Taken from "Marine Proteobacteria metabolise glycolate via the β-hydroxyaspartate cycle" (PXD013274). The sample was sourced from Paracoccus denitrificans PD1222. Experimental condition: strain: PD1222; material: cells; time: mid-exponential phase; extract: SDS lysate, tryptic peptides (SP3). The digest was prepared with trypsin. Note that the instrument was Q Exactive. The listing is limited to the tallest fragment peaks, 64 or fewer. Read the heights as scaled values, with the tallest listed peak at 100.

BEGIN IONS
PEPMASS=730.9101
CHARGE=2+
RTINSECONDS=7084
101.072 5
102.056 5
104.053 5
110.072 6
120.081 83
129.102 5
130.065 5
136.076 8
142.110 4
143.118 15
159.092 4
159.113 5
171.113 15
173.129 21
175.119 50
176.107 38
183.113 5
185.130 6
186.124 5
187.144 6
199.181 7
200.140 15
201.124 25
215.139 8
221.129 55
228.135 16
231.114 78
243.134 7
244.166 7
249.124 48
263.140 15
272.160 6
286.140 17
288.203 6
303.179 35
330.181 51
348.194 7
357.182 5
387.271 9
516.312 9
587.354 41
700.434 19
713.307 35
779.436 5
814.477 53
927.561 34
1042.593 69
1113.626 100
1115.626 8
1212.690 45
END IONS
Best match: FTVADLNLAEVLR
Confidence in the match: 0.99
Modified residues: none
Formula: C66H109N17O20
Theoretical neutral mass: 1459.8035 Da
Share of listed intensity explained: 80%
Bonds covered: 11 of 12
Protein: Glutathione S-transferase, C-terminal domain (Pden_1834, A1B337)
Protein positions: 167-179
Organism: Paracoccus denitrificans
Order not fixed by the main ion series: F1-T2
Explained peaks: 102.056 is E immonium, 120.081 is F immonium, 143.118 is internal VA-CO, 171.113 is internal VA, 173.129 is internal TV-CO, 175.119 is y1+, 183.113 is internal TV-H2O, 185.130 is internal LA, 200.140 is internal LN-CO, 201.124 is internal TV, 221.129 is a2+, 228.135 is internal LN, 231.114 is b2-H2O+, 249.124 is b2+, 272.160 is internal TVA, 286.140 is internal VAD, 288.203 is y2+, 330.181 is b3-H2O+, 348.194 is b3+, 387.271 is y3+, 516.312 is y4+, 587.354 is y5+, 700.434 is y6+, 814.477 is y7+, 927.561 is y8+, 1042.593 is y9+, 1113.626 is y10+, 1212.690 is y11+